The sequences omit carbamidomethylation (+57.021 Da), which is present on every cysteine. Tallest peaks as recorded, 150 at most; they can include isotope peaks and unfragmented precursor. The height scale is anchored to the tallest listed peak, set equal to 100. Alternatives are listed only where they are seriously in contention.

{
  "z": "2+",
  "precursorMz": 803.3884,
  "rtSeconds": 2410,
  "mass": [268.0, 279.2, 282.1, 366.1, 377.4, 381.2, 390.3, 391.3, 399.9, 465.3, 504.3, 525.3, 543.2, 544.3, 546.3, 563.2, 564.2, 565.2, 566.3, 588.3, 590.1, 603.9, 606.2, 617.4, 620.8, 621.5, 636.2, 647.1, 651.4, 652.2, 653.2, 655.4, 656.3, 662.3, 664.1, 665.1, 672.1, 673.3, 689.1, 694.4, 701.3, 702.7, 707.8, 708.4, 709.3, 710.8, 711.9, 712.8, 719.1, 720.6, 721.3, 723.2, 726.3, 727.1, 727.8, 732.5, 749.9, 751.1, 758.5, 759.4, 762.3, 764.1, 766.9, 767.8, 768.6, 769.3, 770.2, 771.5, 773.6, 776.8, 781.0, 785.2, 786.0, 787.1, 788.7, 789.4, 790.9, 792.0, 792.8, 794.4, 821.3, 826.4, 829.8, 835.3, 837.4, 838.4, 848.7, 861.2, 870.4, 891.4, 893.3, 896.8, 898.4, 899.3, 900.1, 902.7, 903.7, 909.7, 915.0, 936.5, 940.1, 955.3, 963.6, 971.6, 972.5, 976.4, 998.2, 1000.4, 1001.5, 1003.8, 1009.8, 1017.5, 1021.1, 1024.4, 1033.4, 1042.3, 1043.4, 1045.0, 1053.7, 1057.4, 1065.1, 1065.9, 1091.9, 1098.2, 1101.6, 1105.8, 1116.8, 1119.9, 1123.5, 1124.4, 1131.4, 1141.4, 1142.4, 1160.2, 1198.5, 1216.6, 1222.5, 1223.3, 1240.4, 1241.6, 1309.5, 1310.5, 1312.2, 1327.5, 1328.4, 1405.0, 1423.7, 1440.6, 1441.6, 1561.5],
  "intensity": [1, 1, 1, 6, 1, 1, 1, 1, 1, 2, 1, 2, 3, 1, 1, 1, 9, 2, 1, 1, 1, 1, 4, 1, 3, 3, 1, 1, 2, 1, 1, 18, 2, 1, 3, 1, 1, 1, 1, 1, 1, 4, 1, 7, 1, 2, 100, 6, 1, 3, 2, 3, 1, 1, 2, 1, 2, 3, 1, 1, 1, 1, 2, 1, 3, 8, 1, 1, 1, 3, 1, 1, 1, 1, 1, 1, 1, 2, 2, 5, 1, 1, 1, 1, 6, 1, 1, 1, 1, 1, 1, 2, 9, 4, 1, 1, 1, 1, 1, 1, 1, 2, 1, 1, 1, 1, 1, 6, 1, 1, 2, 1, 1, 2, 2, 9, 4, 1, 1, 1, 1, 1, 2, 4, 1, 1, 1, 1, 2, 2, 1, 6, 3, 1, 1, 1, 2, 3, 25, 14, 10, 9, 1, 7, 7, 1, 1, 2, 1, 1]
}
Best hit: FIEDTYQ(deam)GSVVSIF (99%)
PTMs: deamidation on Q7
Precursor error: +0.8 ppm
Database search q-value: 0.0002
Measured neutral mass: 1604.762 Da
Stretches of unproven order: F1-T5, S12-F14
Matched peaks:
366.1 y3
465.3 y4
564.2 y5
565.2 y5 13C
606.2 b5
708.4 y7
709.3 y7 13C
751.1 b6-H2O
769.3 b6
770.2 b6 13C
794.4 parent-H2O^2
837.4 y8
838.4 y8 13C
898.4 b7
899.3 b7 13C
955.3 b8
1000.4 y9
1001.5 y9 13C
1042.3 b9
1043.4 b9 13C
1123.5 b10-H2O
1124.4 b10-NH3
1141.4 b10
1142.4 b10 13C
1222.5 b11-H2O
1240.4 b11
1241.6 b11 13C
1309.5 b12-H2O
1328.4 y12-NH3

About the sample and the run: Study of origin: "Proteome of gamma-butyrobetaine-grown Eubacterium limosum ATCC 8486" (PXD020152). The sample was prepared from Eubacterium limosum. Sample conditions: strain: ATCC 8486; genome: CP019962.1; material: cells; treatment: gamma-butyrobetaine as growth substrate; dose: 50 mM; medium: defined anaerobic low salt medium. Peptides were generated by digestion with trypsin. Note that the instrument was Orbitrap Fusion. Expect fragment mass errors of up to 0.5 m/z.